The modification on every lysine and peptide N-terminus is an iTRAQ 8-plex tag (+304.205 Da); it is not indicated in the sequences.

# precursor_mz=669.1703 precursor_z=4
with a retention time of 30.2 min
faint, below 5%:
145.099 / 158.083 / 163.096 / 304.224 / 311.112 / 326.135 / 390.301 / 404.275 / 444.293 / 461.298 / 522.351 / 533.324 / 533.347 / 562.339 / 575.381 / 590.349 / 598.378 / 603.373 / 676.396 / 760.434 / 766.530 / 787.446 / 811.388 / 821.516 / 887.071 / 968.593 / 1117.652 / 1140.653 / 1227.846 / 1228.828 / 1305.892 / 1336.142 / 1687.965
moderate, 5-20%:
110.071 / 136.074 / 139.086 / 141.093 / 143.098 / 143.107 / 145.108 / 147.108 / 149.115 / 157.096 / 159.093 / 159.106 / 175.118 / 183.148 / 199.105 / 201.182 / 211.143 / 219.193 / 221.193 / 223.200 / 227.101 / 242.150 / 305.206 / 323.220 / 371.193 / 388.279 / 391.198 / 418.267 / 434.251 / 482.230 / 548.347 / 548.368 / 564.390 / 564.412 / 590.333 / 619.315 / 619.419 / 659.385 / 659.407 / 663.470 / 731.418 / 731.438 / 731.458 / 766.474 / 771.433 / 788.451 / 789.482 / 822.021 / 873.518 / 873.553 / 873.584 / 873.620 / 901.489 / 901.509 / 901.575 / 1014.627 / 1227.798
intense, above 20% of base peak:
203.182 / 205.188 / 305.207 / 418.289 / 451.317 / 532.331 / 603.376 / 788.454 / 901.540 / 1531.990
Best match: LNAQGIIQPEKPIVLK 99%
Modified residues: only the fixed ones; Calculated mass: 2672.6721 Da; Matched intensity: 36%; Bonds covered: 13 of 15; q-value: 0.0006; Measured neutral mass: 2672.652 Da; Order not shown by the fragments: P9-E10, P12-I13
Identified fragments: {"y1": 451.317, "y2": 564.412, "y3": 663.470, "y5": 873.620, "y6": 1305.892, "y8": 1531.990, "y10^2+": 887.071, "b1": 418.289, "b2": 532.331, "b3": 603.376, "b4": 731.438, "b5": 788.454, "b6": 901.540, "b7": 1014.627, "y9-H2O^2+": 821.516, "y9-NH3^2+": 822.021, "b5-NH3": 771.433, "a1": 390.301, "a3": 575.381}

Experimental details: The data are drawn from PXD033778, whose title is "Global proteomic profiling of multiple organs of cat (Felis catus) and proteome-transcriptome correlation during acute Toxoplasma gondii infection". Origin (species): Felis catus. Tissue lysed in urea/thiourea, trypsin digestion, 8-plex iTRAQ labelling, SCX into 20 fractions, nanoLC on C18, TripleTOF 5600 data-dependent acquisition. Experimental condition: time: 7 days post-infection. The enzyme used for digestion was trypsin. Spectra from TripleTOF 5600.